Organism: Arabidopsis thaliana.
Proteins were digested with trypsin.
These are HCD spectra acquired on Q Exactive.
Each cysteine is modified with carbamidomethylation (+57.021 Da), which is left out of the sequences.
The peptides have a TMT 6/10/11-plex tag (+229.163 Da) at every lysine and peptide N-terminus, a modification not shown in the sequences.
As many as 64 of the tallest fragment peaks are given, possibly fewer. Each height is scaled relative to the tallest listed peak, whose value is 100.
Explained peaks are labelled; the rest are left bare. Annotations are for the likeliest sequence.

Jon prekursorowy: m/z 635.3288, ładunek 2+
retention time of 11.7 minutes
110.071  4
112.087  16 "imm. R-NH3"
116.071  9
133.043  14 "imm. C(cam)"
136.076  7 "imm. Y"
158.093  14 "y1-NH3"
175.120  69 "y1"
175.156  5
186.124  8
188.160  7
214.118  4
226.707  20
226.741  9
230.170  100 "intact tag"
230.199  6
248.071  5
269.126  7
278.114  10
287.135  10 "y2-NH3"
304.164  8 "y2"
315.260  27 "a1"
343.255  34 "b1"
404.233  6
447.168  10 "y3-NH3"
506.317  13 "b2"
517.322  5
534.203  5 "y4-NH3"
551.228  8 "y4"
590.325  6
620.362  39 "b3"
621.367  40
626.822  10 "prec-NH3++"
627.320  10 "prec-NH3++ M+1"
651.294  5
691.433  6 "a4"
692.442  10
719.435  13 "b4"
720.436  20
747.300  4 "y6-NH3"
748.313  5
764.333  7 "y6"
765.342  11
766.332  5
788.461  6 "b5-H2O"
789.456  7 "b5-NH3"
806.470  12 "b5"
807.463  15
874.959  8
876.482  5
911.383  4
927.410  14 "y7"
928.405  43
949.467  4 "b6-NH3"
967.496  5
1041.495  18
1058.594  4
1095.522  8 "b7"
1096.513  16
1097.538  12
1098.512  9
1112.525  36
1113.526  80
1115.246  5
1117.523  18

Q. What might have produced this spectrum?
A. IYNVSCER (high)

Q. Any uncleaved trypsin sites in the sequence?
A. No site was missed.

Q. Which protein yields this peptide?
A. Multiple organellar RNA editing factor 2, chloroplastic (MORF2, O22793), residues 126 to 133 (shared; other genes: 8).